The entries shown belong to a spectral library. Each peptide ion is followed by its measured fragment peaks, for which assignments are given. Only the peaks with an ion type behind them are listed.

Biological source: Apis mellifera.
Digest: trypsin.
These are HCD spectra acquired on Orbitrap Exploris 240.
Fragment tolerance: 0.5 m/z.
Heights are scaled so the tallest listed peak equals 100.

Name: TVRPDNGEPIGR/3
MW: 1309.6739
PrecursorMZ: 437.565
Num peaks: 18
173.4 33 y3^2 or a2
175.3 20 y1
201.3 7 b2
215.3 8 y2-NH3
221.9 28 y4^2
232.3 21 y2
345.3 25 y3
357.3 14 b3
424.4 7 y4-H2O
425.4 10 y4-NH3
442.4 100 y4
443.3 27 y4 13C
569.4 20 b5
570.4 8 b5 13C
683.5 8 b6
740.5 25 b7
741.5 12 b7 13C
869.5 5 b8
P(correct): 99%

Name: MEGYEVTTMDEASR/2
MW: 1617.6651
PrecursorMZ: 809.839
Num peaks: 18
136.1 100 immonium Y
175.2 27 y1
233.2 42 a2
243.2 13 b2-H2O
244.2 17 y2-H2O or b2-NH3
261.2 56 b2
318.2 38 b3
333.2 20 y3
453.2 17 a4
462.3 33 y4
610.4 12 b5
708.4 12 y6
910.5 56 y8
1009.6 43 y9
1010.6 16 y9 13C
1138.6 24 y10
1139.6 14 y10 13C
1358.7 17 y12
P(correct): 99%

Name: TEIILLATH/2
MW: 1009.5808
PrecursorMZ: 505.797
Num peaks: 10
110.2 37 immonium H
156.2 64 y1
203.2 96 a2
213.2 19 b2-H2O
231.2 100 b2
257.2 48 y2
328.3 27 y3
344.2 22 b3
441.3 31 y4
554.4 25 y5
P(correct): 99%

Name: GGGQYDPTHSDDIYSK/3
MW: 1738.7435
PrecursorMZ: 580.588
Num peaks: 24
136.3 100 immonium Y
147.3 39 y1
172.2 37 b3
199.3 33 y3^2
216.3 31 y2-H2O
234.3 94 y2
272.3 24 a4
282.3 13 b4-H2O
300.3 23 b4
397.3 45 y3
482.8 50 y8^2
510.4 28 y4
533.4 20 y9^2
572.9 18 y10-H2O^2
625.4 14 y5
639.4 23 y11^2
740.5 16 y6
776.5 14 b8
827.5 53 y7
828.5 25 y7 13C
964.5 32 y8
965.5 15 y8 13C
1065.6 17 y9
1162.7 18 y10
P(correct): 99%

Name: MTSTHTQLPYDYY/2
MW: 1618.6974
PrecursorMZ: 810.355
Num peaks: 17
136.2 100 immonium Y
182.1 11 y1
215.2 7 b2-H2O
233.2 33 b2
302.1 7 b3-H2O
345.3 14 y2
530.3 8 a5
558.2 9 b5
641.3 6 b6-H2O
659.4 10 b6
769.3 14 b7-H2O
787.5 23 b7
788.4 9 b7 13C
882.4 8 b8-H2O
900.5 23 b8
901.5 12 b8 13C
1275.6 6 b11
P(correct): 99%